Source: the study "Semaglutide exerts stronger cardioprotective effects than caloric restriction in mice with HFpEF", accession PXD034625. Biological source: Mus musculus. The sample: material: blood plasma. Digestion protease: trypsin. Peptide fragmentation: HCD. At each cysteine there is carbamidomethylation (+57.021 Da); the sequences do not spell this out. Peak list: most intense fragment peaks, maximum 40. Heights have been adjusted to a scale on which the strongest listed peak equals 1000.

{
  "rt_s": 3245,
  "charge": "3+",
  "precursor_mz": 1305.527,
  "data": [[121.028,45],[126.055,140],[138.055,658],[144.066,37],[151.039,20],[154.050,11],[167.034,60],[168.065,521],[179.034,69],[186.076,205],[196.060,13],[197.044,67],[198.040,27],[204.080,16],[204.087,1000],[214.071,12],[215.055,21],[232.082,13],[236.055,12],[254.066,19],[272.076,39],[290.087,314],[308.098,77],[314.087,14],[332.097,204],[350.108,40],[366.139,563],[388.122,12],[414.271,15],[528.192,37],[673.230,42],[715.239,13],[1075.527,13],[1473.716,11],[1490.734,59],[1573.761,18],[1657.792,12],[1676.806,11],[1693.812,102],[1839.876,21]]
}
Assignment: not identified
Observed mass: 3913.559 Da